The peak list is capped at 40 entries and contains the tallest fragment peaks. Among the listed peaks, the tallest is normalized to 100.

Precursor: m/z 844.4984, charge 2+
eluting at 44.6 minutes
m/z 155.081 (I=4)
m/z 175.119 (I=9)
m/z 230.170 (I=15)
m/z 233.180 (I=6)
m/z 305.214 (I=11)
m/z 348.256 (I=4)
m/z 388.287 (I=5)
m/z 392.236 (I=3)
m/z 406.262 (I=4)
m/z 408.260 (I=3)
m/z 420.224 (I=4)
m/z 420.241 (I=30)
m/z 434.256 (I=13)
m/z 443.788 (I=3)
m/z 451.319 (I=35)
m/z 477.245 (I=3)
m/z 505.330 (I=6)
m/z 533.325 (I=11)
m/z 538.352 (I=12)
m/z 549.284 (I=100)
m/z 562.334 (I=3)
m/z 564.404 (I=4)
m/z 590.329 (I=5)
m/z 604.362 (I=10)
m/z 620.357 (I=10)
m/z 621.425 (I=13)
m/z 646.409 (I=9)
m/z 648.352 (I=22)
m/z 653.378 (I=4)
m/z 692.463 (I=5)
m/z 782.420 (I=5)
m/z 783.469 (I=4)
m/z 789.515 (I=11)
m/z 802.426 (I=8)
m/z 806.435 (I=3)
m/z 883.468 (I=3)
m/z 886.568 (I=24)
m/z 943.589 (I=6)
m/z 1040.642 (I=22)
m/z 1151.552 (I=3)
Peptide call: [TMTpro]-EDVPGPPAGIK[TMTpro]
Confidence in the match: 0.99
Modifications: a TMTpro tag on the N-terminus and a TMTpro tag on K11; Explained intensity: 66%; Backbone bonds with an ion: 10 of 10; Protein: Cell adhesion molecule DSCAML1 (Dscaml1, D3ZPL7)
Peak annotations:
- 549.284: b2+
- 451.319: y1+
- 886.568: y6+
- 648.352: b3+
- 1040.642: y8+
- 621.425: y3+
- 434.256: b1+
- 305.214: whole tag
- 789.515: y5+
- 620.357: a3+
- 802.426: b5+
- 943.589: y7+
- 692.463: y4+
- 564.404: y2+
- 420.224: int(PGPPA)
- 155.081: int(PG)
- 406.262: a1+
- 443.788: y6++
- 477.245: int(PGPPAG)

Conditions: Sample organism: Rattus norvegicus. Sample details: material: whole brain. Enzyme: trypsin. The mass spectrometer used was Orbitrap Fusion, with HCD as the fragmentation method.